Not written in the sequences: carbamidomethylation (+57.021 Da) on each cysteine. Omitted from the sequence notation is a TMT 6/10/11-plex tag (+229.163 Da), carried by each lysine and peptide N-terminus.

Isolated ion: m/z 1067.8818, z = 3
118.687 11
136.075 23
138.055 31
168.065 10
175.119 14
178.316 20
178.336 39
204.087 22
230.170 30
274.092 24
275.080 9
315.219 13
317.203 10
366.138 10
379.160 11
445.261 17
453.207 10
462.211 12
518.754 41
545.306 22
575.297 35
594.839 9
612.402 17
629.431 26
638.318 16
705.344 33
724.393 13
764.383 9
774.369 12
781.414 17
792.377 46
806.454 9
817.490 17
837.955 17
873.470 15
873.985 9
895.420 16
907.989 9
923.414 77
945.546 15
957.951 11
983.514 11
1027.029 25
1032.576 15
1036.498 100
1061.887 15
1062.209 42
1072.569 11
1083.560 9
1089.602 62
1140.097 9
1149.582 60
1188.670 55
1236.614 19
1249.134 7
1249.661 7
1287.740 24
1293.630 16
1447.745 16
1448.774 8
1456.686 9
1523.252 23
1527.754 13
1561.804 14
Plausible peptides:
#1 SQMESMLISGYALNCVVGSQGMPKR (0.99)
Mods: only the fixed ones | Formula: C130[13C]8H231N35[15N]2O41S4 | Error: +0.5 ppm | Explained intensity: 73% | Backbone bonds with an ion: 21 of 24 | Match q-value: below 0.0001 | Source protein: T-complex protein 1 subunit alpha (TCP1, P17987) | Organism: Homo sapiens | Neutral mass: 3200.624 Da
Assigned peaks: [(136.075, "imm(Y)"), (175.119, "y1"), (230.170, "intact tag"), (275.080, "internal NC"), (315.219, "y3^2"), (317.203, "b1"), (379.160, "internal SGYA"), (445.261, "b2"), (545.306, "y8^2"), (594.839, "y9^2"), (612.402, "y3-17"), (629.431, "y3"), (705.344, "b4"), (724.393, "y11^2"), (764.383, "a5"), (774.369, "b5-18"), (781.414, "y12^2"), (792.377, "b5"), (817.490, "y5"), (837.955, "y13^2"), (873.470, "y14^2"), (895.420, "a6"), (923.414, "b6"), (945.546, "y6"), (983.514, "y16^2"), (1027.029, "y17^2"), (1032.576, "y7"), (1036.498, "b7"), (1061.887, "prec-18^3"), (1062.209, "prec-17^3"), (1072.569, "y8-17"), (1083.560, "y18^2"), (1089.602, "y8"), (1140.097, "y19^2"), (1149.582, "b8"), (1188.670, "y9"), (1236.614, "b9"), (1249.134, "y21^2"), (1287.740, "y10"), (1293.630, "b10"), (1456.686, "b11"), (1527.754, "b12"), (1561.804, "y12")]

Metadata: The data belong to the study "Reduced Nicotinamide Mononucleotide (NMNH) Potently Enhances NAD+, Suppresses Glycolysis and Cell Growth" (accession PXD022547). Organism of origin: Homo sapiens. Peptides were produced with trypsin as the protease. Peptides were fragmented with HCD and the spectra were recorded on Orbitrap Fusion Lumos.